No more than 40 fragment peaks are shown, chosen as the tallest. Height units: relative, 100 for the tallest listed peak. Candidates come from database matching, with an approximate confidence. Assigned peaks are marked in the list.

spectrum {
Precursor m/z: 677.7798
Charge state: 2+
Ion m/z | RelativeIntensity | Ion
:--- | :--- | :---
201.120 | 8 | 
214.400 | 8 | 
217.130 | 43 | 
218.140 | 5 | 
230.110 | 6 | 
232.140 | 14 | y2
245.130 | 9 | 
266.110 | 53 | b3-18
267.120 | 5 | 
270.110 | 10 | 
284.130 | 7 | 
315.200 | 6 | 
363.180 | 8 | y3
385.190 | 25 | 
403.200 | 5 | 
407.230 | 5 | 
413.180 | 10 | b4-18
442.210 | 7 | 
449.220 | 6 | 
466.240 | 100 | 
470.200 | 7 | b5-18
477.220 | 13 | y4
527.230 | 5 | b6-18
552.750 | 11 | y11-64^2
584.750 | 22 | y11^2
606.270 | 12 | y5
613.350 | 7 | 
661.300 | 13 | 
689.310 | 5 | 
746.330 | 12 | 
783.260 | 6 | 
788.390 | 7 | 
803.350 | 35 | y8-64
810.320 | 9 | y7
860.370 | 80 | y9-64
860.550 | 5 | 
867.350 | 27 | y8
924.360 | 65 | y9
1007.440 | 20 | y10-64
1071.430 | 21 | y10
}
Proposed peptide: EGPFGGGM[Oxidation]ENMGR
Reliability: secure
Modified residues: oxidation on M8
Chemical formula: C54H83N17O20S2
Precursor error: +0.6 ppm
Backbone bonds with an ion: 9 of 12
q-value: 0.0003
Measured neutral mass: 1353.545 Da
Termini: one end was not made by the enzyme

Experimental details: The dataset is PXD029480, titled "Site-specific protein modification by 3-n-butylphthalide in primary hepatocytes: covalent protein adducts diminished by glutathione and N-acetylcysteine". Sample organism: Rattus norvegicus. Protease for the digest: trypsin. Acquisition instrument: Q Exactive HF-X.